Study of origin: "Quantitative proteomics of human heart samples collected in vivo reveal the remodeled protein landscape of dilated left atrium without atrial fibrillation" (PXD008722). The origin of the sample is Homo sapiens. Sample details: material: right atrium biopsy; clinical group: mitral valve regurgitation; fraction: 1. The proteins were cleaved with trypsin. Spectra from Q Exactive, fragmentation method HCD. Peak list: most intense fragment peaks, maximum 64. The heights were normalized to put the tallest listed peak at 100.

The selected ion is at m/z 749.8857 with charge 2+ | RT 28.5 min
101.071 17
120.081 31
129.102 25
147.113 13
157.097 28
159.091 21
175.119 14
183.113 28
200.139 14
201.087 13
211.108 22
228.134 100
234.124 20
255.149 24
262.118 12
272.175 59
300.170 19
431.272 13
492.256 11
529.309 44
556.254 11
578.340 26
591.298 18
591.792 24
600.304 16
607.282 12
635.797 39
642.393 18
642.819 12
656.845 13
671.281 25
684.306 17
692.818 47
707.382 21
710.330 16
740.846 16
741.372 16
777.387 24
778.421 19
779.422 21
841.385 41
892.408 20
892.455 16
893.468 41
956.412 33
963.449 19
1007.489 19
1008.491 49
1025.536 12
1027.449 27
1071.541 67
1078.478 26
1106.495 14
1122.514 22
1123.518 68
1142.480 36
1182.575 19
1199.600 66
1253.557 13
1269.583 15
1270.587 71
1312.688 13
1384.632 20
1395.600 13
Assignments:
y1: 147.113
y4: 529.309
y5: 642.393
y9: 1071.541
y10: 1199.600
y10(2+): 600.304
y11: 1312.688
y11(2+): 656.845
b2: 300.170
y1-18: 129.102
y10-17: 1182.575
y10-18(2+): 591.298
y10-17(2+): 591.792
b6-18: 710.330
a2: 272.175
p-17(2+): 741.372
imm(Q): 101.071
imm(W): 159.091
Suggested sequence: WLQGS(fo)QELPREK - 0.85; another sequence or form - 0.15
Modifications: formylation on S5; Formula: C66H103N19O21; Mass error: -0.5 ppm; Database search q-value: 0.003